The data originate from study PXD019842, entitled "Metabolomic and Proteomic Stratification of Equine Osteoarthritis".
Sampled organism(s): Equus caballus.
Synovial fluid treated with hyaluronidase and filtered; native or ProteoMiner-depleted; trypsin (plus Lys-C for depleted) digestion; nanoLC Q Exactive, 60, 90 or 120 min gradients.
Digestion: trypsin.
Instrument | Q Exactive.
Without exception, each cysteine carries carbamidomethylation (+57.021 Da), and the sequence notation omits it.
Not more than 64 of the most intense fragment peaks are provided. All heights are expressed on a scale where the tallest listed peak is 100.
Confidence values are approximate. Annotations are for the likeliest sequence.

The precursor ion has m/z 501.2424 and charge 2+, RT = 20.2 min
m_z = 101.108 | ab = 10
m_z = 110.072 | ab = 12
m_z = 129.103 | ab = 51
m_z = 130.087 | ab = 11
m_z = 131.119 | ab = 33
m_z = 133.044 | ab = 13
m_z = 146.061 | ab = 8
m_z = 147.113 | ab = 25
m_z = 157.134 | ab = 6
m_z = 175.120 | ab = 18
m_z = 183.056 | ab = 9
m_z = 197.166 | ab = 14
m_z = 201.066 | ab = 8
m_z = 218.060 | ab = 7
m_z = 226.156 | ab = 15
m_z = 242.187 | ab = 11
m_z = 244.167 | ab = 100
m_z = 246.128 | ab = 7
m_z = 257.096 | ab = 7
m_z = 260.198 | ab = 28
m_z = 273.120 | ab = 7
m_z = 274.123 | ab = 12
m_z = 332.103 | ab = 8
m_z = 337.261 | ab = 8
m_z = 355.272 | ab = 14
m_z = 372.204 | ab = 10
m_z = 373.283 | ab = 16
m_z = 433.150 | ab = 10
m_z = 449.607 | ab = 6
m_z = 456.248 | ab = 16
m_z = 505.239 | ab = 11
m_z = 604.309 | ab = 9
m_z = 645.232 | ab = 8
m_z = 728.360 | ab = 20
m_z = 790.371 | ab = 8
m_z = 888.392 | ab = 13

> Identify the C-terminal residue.
The residue is lysine (K).

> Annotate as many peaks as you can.
101.108 immonium K | 129.103 y1-H2O | 130.087 y1-NH3 | 133.044 immonium C(cam) | 147.113 y1 | 226.156 y2-H2O | 244.167 y2 | 246.128 a2 | 273.120 int GNT | 274.123 b2 | 332.103 int CGN | 433.150 int CGNT | 456.248 y4 | 728.360 y7 | 888.392 y8

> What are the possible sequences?
ICGNTPDPK
How sure: 0.99
Other contenders: none

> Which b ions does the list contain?
b2.

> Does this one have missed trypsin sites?
Missed sites: 0.

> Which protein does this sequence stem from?
Immunoglobulin heavy constant mu (IGHM, H9GZQ9), residues 143 to 151.

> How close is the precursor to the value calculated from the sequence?
The theoretical m/z is 501.2397, which gives an error of +5.5 ppm.